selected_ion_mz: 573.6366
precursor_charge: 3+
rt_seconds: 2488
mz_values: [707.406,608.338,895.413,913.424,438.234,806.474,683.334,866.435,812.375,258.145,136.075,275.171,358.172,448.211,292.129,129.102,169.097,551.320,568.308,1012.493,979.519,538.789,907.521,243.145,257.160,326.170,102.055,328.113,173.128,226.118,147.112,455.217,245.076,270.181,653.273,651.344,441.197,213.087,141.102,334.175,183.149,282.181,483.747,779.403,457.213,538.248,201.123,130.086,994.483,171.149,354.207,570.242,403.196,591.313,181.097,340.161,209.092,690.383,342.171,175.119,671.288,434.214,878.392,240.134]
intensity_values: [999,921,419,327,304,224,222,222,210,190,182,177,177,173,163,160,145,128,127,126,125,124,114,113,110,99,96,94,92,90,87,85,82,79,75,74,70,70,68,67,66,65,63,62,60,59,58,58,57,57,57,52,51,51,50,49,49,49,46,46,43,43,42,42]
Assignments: 147.112 y1 +K | 275.171 y2 +Q | 438.234 y3 +Y | 551.320 y4 +L | 608.338 y5 +G | 707.406 y6 +V | 354.207 y6++ | 806.474 y7 +V | 907.521 y8 +T | 243.145 b2 +NK | 358.172 b3 +D | 568.308 b5 +PL | 683.334 b6 +N(deam) | 342.171 b6++ | 812.375 b7 +E | 913.424 b8 +T | 457.213 b8++ | 1012.493 b9 +V | 129.102 y1-H2O | 130.086 y1-NH3 | 257.160 y2-H2O | 258.145 y2-NH3 | 591.313 y5-NH3 | 690.383 y6-NH3 | 226.118 b2-NH3 | 340.161 b3-H2O | 895.413 b8-H2O | 448.211 b8-H2O++ | 994.483 b9-H2O | 173.128 int. TV-CO | 201.123 int. TV | 213.087 int. DP | 245.076 int. N(deam)E | 270.181 int. VGL | 292.129 int. YQ | 326.170 int. DPL | 334.175 int. GLY | 441.197 int. DPLN(deam) | 102.055 imm. E | 136.075 imm. Y
Assignment: NKDPLN(deam)ETVVGLYQK [firm, 99%]
Formula: C76H123N19O26 | Cleavages seen: 12 of 14 | Order not shown by the fragments: N1-K2, P4-L5

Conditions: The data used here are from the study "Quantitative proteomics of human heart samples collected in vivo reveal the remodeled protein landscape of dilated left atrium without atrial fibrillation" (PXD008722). Organism: Homo sapiens. Recorded for this sample: material: right atrium biopsy; clinical group: mitral valve regurgitation; fraction: 8. The enzyme used for digestion was trypsin. The instrument was Q Exactive, and the fragmentation method was HCD.